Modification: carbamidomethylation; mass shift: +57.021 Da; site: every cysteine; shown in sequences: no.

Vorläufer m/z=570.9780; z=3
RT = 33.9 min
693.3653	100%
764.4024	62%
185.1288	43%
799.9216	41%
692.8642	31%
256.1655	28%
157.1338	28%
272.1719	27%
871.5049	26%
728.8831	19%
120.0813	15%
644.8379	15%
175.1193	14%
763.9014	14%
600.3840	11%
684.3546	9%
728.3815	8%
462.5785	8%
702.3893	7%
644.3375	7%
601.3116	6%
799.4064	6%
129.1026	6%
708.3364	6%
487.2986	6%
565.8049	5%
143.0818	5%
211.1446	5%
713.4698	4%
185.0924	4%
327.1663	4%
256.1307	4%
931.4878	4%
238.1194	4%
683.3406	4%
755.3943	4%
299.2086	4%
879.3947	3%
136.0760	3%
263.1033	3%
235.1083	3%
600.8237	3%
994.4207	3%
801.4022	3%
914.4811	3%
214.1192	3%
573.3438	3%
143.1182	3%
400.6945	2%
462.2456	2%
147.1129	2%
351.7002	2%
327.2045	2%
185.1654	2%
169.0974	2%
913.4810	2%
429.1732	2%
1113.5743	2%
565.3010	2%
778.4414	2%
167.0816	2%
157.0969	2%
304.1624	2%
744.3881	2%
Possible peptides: {"IAAAPSAAQLDELRER": "50%", "IAAAPSAAQIDELRER": "50%"}
Mass alone cannot separate the I and L versions.
Neutral mass: 1709.912 Da
Annotated peaks, taking the likeliest candidate: {"int(AA)": 143.0818, "int(PS-28)": 157.0969, "a2": 157.1338, "int(PS-18)": 167.0816, "int(AP)": 169.0974, "y1": 175.1193, "int(PS)": 185.0924, "b2": 185.1288, "int(AAA)": 214.1192, "int(APS-18)": 238.1194, "int(APS)": 256.1307, "b3": 256.1655, "a4": 299.2086, "y2": 304.1624, "int(AAPS)": 327.1663, "b4": 327.2045, "y5^2": 351.7002, "y6-17^2": 400.6945, "y9^2": 565.3010, "y4": 573.3438, "y10^2": 600.8237, "y11^2": 644.3375, "y12-17^2": 684.3546, "y12^2": 692.8642, "y5": 702.3893, "y13^2": 728.3815, "y14-17^2": 755.3943, "y14^2": 763.9014, "b9-17": 764.4024, "y7-17": 913.4810, "y7-17 isotope": 914.4811}

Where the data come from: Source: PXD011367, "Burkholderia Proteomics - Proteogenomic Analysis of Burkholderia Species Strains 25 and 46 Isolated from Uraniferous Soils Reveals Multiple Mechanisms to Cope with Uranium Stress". organism=Burkholderia sp. H5.7(2011). Sample conditions: strain: SRS-46; genome: SAMN08567954; material: cells; treatment: untreated (no uranium); dose: 0 µM uranium; time: 1 day; medium: 4 M medium with 0.04% yeast extract. Digested with trypsin. The mass spectrometer used for acquisition was Q Exactive.